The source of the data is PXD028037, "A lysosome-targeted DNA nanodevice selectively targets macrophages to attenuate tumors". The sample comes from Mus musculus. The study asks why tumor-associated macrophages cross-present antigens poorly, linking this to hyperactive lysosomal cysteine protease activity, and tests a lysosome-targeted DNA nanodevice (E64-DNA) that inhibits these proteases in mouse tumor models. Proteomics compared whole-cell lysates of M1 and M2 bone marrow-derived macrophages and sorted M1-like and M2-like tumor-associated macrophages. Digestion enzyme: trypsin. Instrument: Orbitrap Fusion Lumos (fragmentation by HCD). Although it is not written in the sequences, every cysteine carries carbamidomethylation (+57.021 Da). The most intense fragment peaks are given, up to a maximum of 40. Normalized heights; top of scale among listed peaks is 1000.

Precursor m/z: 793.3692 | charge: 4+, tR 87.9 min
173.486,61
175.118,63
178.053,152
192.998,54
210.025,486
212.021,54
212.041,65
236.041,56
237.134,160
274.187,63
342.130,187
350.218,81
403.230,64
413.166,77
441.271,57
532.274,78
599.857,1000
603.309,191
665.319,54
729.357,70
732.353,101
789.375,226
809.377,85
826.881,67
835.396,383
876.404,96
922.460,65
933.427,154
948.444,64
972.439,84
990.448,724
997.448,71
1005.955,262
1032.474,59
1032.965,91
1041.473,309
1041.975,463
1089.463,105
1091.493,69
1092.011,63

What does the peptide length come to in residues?
The peptide has 29 residues.

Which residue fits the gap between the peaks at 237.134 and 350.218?
Observed 113.084, residue mass 113.084, matched to leucine or isoleucine (L/I).

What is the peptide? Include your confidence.
VHLEESNLSYREPDPEDAVGGSGEAEEVR, 0.99

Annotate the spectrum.
175.118 = y1; 237.134 = b2; 274.187 = y2; 342.130 = internal EPD; 350.218 = b3; 403.230 = y3; 413.166 = internal PEDA; 532.274 = y4; 603.309 = y5; 729.357 = b12++; 732.353 = y6; 789.375 = y7; 809.377 = b7; 826.881 = b14-NH3++; 835.396 = b14++; 876.404 = y8; 922.460 = b8; 933.427 = y9; 948.444 = b16++; 972.439 = y10-H2O; 990.448 = y10; 997.448 = b17-NH3++; 1005.955 = b17++; 1032.474 = b18-H2O++; 1032.965 = b18-NH3++; 1041.473 = b18++; 1041.975 = b18++ isotope